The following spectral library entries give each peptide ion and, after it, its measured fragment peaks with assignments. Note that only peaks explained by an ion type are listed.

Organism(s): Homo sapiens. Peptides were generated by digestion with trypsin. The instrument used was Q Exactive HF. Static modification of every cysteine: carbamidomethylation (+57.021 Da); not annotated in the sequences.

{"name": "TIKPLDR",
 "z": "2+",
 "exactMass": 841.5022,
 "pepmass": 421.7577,
 "ms2": {"158.092": [19, "y1-NH3"],"175.119": [262, "y1"],"183.149": [33, "PL-CO internal"],"187.144": [640, "a2"],"211.144": [19, "PL internal"],"215.139": [47, "b2"],"242.186": [23, "IK internal"],"250.645": [34, "y4++"],"273.119": [21, "y2-NH3"],"290.146": [19, "y2"],"306.179": [52, "y5-NH3++"],"314.693": [116, "y5++"],"326.170": [21, "PLD internal"],"403.230": [35, "y3"],"482.272": [20, "y4-H2O"],"483.255": [54, "y4-NH3"],"500.283": [999, "y4"],"610.366": [31, "y5-H2O"],"611.350": [29, "y5-NH3"],"628.378": [435, "y5"],"741.460": [14, "y6"]}}
Assignment confidence: 0.99

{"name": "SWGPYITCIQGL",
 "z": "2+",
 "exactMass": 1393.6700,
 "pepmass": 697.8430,
 "ms2": {"132.102": [999, "y1"],"133.043": [305, "imm(C(cam))"],"136.076": [368, "imm(Y)"],"189.123": [702, "y2"],"246.125": [663, "a2"],"274.120": [298, "b2"],"299.172": [789, "y3-H2O"],"300.155": [246, "y3-NH3"],"317.183": [329, "y3"],"318.145": [367, "GPY internal"],"331.141": [108, "b3"],"375.170": [261, "ITC internal"],"402.181": [107, "CIQ internal"],"503.228": [209, "TCIQ internal"],"676.344": [95, "a6"],"686.328": [261, "b6-H2O"],"704.337": [213, "b6"]}}
Assignment confidence: 0.99

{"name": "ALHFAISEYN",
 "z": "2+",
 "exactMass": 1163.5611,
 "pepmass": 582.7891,
 "ms2": {"110.072": [248, "imm(H)"],"120.081": [171, "imm(F)"],"133.061": [572, "y1"],"136.076": [999, "imm(Y)"],"201.124": [43, "IS internal"],"217.082": [79, "SE internal"],"257.140": [34, "HF-CO internal"],"279.098": [116, "y2-NH3"],"285.135": [80, "HF internal"],"296.125": [122, "y2"],"304.177": [75, "b3-H2O"],"322.188": [342, "b3"],"356.173": [63, "HFA internal"],"441.262": [61, "a4"],"469.257": [246, "b4"],"512.299": [50, "a5"],"540.294": [391, "b5"],"625.384": [51, "a6"],"653.378": [151, "b6"],"722.398": [68, "b7-H2O"],"851.444": [88, "b8-H2O"]}}
Assignment confidence: 0.99